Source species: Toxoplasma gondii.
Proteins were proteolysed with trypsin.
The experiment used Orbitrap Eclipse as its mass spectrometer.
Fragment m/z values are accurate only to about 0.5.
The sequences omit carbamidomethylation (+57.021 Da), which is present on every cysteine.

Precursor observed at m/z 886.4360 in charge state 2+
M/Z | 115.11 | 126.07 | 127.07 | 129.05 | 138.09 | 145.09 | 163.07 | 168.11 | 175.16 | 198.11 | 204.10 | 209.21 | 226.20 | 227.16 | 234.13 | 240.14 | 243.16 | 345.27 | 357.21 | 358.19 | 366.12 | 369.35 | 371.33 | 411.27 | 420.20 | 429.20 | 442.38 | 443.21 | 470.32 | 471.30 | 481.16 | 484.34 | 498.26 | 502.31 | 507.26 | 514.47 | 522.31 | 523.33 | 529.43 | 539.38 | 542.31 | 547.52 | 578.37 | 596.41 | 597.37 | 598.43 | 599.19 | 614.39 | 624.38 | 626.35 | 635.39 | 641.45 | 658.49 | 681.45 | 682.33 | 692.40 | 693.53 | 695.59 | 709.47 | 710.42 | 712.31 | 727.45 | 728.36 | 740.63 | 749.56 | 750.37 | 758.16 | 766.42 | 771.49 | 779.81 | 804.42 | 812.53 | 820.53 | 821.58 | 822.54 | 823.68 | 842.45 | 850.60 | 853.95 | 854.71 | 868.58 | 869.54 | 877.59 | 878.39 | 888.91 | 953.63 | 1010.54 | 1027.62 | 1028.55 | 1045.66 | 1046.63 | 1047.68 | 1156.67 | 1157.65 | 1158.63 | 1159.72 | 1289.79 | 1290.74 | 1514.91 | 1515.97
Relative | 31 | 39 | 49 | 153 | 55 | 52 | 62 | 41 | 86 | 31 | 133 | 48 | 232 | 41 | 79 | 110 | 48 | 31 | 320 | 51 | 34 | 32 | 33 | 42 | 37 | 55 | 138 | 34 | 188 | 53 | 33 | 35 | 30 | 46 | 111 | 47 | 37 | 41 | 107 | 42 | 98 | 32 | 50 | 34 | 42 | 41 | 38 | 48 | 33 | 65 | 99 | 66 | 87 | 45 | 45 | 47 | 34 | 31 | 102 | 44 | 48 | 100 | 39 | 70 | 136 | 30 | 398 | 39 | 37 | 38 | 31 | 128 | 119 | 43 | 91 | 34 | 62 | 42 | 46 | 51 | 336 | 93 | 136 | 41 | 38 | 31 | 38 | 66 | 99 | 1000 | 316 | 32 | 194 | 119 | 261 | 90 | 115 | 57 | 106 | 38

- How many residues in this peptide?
  Length: 17 residues.

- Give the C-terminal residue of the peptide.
  Lysine, i.e. K.

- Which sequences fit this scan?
  #1 EKPQMLPQANGASGESK | firm, 99%

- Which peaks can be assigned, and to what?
  234.13  y(2)
420.20  y(4)
507.26  y(5)
578.37  y(6)
635.39  y(7)
749.56  y(8)
820.53  y(9)
1045.66  y(11)
1158.63  y(12)
1289.79  y(13)
1514.91  y(15)
758.16  y(15)++
614.39  b(5)
727.45  b(6)
345.27  y(3)-H2O
1027.62  y(11)-H2O
1028.55  y(11)-NH3
240.14  b(2)-H2O
596.41  b(5)-H2O
597.37  b(5)-NH3
709.47  b(6)-H2O or y(14)++
877.59  p-H2O++
728.36  b(6) iso1
750.37  y(8) iso1
821.58  y(9) iso1
1046.63  y(11) iso1
1159.72  y(12) iso1
1290.74  y(13) iso1
1515.97  y(15) iso1

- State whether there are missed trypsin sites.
  None.

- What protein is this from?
  Rhoptry metalloprotease toxolysin TLN1 (TLN1, S8G9G0), residues 1606 to 1622.

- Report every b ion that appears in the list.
  b5 and b6.

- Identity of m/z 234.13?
  m/z 234.13 = y(2); the last 2 residues (SK), charge 1+.